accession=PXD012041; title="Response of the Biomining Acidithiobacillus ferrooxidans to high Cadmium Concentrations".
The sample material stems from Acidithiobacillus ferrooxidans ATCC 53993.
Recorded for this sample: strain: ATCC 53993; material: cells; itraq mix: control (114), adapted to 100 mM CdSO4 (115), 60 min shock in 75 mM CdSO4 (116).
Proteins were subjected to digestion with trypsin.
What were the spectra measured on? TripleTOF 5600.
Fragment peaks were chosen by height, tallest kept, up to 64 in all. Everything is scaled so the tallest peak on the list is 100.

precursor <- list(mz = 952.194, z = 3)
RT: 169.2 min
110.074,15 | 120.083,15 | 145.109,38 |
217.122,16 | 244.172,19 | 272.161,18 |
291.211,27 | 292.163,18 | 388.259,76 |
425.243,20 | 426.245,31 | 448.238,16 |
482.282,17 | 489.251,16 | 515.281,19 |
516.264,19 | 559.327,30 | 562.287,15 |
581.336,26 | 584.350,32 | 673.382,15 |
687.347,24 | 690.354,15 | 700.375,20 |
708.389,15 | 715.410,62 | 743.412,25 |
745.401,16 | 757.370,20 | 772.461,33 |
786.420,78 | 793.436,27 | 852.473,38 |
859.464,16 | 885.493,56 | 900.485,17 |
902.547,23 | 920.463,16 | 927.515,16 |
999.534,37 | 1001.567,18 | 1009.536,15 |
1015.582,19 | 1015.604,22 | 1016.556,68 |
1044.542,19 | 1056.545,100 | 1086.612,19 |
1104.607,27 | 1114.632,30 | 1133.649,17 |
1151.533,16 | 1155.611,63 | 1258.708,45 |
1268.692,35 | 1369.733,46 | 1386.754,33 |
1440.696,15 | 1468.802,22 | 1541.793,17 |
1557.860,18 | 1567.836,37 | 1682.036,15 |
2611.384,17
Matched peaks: [(708.389, "y(6)"), (852.473, "y(8)"), (999.534, "y(9)"), (1056.545, "y(10)"), (1155.611, "y(11)"), (1268.692, "y(12)"), (1369.733, "y(13)"), (1468.802, "y(14)"), (920.463, "y(18)++"), (2611.384, "y(24)"), (244.172, "b(1)"), (559.327, "b(4)"), (1258.708, "b(10)"), (1386.754, "b(11)"), (743.412, "b(12)++"), (272.161, "y(5)-H2O++"), (1104.607, "y(20)-NH3++"), (120.083, "immonium F"), (145.109, "whole tag")]
Putative IDs: {"(itraq4)-VVTDALK(itraq4)AGDQVTLVGFGSFLVSSR": "90%"}
Mods: an iTRAQ 4-plex tag on the N-terminus and an iTRAQ 4-plex tag on K7
Intensity explained: 36%
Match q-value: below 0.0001
Organism: Acidithiobacillus ferrooxidans
Neutral mass: 2853.560 Da
Residues the ladder does not order: V2-D4, A5-K7, A8-D10, G18-S19, F20-R25